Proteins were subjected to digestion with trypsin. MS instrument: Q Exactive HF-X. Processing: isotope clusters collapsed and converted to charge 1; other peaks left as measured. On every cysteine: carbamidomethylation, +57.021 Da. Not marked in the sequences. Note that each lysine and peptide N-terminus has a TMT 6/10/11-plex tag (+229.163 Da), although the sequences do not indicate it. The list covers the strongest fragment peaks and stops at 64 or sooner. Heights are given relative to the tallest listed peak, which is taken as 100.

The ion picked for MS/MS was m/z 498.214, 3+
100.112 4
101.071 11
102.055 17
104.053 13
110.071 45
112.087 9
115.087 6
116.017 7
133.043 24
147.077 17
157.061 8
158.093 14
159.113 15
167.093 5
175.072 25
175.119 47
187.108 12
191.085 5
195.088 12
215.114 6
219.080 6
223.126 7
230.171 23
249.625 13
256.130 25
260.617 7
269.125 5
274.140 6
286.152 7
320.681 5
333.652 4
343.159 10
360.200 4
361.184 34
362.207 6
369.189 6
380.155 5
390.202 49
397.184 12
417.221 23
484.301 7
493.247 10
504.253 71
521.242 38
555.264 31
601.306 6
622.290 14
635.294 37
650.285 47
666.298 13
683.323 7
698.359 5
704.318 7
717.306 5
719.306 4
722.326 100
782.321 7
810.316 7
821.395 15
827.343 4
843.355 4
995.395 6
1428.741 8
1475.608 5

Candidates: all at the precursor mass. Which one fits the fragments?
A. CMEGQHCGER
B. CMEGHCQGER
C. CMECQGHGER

Best fit: C

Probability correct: 99%
Fragment assignments: 390.202 = b1, 650.285 = b3, 175.119 = y1, 110.071 = imm(H), 521.242 = b2, 361.184 = y3, 555.264 = y5, 133.043 = imm(C(cam)), 230.171 = whole tag, 102.055 = imm(E), 158.093 = y1-NH3, 622.290 = a3, 666.298 = y6-NH3, 249.625 = y4++, 104.053 = imm(M), 195.088 = internal GH, 101.071 = imm(Q), 493.247 = a2, 112.087 = imm(R-NH3), 810.316 = b4, 683.323 = y6, 782.321 = a4, 286.152 = y2-H2O, 362.207 = a1, 995.395 = b6, 167.093 = internal GH-CO, 843.355 = y7, 333.652 = y6-NH3++